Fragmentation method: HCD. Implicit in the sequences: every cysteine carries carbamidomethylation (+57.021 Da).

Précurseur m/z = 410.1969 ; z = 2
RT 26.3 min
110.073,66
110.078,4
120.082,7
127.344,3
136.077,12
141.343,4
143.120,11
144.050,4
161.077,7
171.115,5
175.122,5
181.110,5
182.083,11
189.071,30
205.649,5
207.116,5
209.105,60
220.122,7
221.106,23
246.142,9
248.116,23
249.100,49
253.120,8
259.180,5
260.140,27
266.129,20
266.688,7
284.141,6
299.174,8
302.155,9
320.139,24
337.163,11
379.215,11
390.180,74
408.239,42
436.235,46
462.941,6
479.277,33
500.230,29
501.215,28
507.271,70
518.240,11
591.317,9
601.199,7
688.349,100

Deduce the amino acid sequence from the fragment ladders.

Precursor neutral mass is 818.379 Da (m/z 410.1969, charge state 2+).

y ions, from the C-terminus, starting at water plus a proton (19.018):
y1 182.083: +163.065 = Y
y2 253.120: +71.037 = A
y3 390.180: +137.060 = H
y4 518.240: +128.060 = Q
y6 688.349: +170.109 = a gap that fits A + V, or G + L/I (order open)
From the last y ion to the whole peptide (MH+): 131.04 = M

From a start of one proton (1.007), the b ions read from the N-terminal end:
b2 189.071: +188.064 = a gap that fits G + M, or S + T (order open)
b3 302.155: +113.084 = L/I

Across the two ladders, b 189.071 to the complement of y 688.349: 57.03 = G

Match = MGIQHAY, mass (calc.) = 818.375 Da. Telling L from I takes more than these masses.

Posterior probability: 99%
Fragment annotation: 110.073 = imm. H, 136.077 = imm. Y, 161.077 = a2, 182.083 = y1, 189.071 = b2, 253.120 = y2, 284.141 = b5++, 299.174 = internal GIQ, 302.155 = b3, 337.163 = internal QHA, 390.180 = y3, 436.235 = internal GIQH, 500.230 = y4-H2O, 501.215 = y4-NH3, 518.240 = y4, 688.349 = y6